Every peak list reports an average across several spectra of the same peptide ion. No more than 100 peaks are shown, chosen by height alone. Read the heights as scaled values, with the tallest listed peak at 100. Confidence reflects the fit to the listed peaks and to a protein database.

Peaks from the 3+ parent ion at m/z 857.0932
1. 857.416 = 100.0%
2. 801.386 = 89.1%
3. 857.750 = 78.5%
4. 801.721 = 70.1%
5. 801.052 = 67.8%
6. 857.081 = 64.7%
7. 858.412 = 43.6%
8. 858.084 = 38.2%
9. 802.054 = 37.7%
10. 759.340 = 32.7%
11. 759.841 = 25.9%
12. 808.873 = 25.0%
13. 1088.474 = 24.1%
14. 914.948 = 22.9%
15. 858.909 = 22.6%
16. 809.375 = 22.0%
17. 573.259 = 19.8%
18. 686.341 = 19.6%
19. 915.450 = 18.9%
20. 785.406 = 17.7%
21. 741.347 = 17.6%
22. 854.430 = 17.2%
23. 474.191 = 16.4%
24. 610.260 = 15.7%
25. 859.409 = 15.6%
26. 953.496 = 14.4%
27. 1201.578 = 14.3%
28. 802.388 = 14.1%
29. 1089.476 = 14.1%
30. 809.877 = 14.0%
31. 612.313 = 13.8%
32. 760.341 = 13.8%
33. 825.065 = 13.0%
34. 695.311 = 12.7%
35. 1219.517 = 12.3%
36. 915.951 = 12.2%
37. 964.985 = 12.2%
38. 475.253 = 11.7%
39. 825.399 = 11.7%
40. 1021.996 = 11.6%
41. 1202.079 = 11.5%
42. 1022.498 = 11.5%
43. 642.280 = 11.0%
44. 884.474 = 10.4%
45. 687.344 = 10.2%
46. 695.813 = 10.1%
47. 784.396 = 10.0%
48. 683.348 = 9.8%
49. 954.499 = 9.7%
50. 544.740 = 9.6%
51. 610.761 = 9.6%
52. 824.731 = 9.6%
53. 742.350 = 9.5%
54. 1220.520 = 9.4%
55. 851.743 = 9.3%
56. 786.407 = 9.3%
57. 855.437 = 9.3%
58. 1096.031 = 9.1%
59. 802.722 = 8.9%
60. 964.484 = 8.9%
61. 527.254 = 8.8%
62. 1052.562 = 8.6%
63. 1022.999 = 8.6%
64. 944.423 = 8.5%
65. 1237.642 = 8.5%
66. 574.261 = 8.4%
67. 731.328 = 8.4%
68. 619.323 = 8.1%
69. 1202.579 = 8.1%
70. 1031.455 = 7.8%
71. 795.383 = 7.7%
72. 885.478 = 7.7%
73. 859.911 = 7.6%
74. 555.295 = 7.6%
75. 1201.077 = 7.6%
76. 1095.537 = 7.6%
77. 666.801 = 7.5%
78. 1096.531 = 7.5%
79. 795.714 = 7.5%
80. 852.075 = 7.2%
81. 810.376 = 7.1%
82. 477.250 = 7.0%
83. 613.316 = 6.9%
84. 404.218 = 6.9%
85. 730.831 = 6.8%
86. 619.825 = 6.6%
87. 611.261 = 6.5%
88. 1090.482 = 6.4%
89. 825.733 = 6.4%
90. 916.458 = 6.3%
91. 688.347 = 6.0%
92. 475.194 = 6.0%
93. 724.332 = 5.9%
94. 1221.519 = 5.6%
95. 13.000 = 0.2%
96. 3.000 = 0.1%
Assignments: y4 at 404.218, y5 at 475.253, y6 at 612.313, y7 at 683.348, y8 at 784.396, y9 at 944.423, y10 at 1031.455, y11 at 1088.474, y11(2+) at 544.740, y12 at 1219.517, y12(2+) at 610.260, y13(2+) at 666.801, y14(2+) at 695.311, y15(2+) at 730.831, y16(2+) at 759.340, y17(2+) at 808.873, y19(2+) at 914.948, y20(2+) at 964.484, y21(2+) at 1021.996, y22(2+) at 1095.537, y24(2+) at 1201.077, y24(3+) at 801.052, y25(3+) at 824.731, b5 at 527.254, b6 at 642.280, b7 at 741.347, b8 at 854.430, b9 at 953.496, b10 at 1052.562, b13 at 1237.642, precursor(3+) at 857.081, int PNFD at 474.191, int PNFDV at 573.259, int PNFDVI at 686.341, int PNFD isotope at 475.194, int PNFDV isotope at 574.261, y12(2+) isotope at 610.761, y12(2+) 2nd isotope at 611.261, y6 isotope at 613.316, int PNFDVI isotope at 687.344, int PNFDVI 2nd isotope at 688.347, y14(2+) isotope at 695.813, y15(2+) isotope at 731.328, b7 isotope at 742.350, y16(2+) isotope at 759.841, y16(2+) 2nd isotope at 760.341, y24(3+) isotope at 801.386, y24(3+) 2nd isotope at 801.721, y24(3+) 3rd isotope at 802.054, y17(2+) isotope at 809.375, y17(2+) 2nd isotope at 809.877, y17(2+) 3rd isotope at 810.376, y25(3+) isotope at 825.065, y25(3+) 2nd isotope at 825.399, y25(3+) 3rd isotope at 825.733, b8 isotope at 855.437, precursor(3+) isotope at 857.416, precursor(3+) 2nd isotope at 857.750, precursor(3+) 3rd isotope at 858.084, y19(2+) isotope at 915.450, y19(2+) 2nd isotope at 915.951, y19(2+) 3rd isotope at 916.458, b9 isotope at 954.499, y20(2+) isotope at 964.985, y21(2+) isotope at 1022.498, y21(2+) 2nd isotope at 1022.999, y11 isotope at 1089.476, y11 2nd isotope at 1090.482, y22(2+) isotope at 1096.031, y22(2+) 2nd isotope at 1096.531, y24(2+) isotope at 1201.578, y24(2+) 2nd isotope at 1202.079, y24(2+) 3rd isotope at 1202.579, y12 isotope at 1220.520, y12 2nd isotope at 1221.519
Interpretation: PAPNFDVIVVGAGIMGSC(cam)TAHAAASR
Estimated probability: 0.99
Chemical formula: C110H177N33O34S2 | Calculated monoisotopic mass: 2568.2577 Da | Order not fixed by the main ion series: P3-N4, A23-R26

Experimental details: Taxonomy: Zea mays. Fragmentation was carried out by CID.